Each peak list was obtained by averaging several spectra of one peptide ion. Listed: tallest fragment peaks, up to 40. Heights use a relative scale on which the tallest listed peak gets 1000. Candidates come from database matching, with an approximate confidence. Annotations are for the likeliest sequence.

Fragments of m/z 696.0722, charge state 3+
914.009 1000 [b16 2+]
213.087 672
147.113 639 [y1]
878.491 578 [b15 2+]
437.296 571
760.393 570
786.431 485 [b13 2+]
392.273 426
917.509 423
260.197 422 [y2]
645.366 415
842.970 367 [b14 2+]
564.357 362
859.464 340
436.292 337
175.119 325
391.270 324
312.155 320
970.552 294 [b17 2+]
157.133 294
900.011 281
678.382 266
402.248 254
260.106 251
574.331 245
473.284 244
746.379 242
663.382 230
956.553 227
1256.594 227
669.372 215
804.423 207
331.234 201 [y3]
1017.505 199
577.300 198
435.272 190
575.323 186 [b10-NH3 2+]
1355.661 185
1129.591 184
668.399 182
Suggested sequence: ERVAQIIAEREYLIAALK 90%
Mods: none | Elemental formula: C94H160N26O27 | Monoisotopic mass: 2085.1946 Da | Bonds covered: 5 of 17 | Source protein: Histidinol-phosphate aminotransferase (hisC, P06986) | Protein positions: 267-284 | Residues whose order the peaks leave open: E1-L13

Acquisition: The origin of the sample is Escherichia coli. Peptides were fragmented with HCD.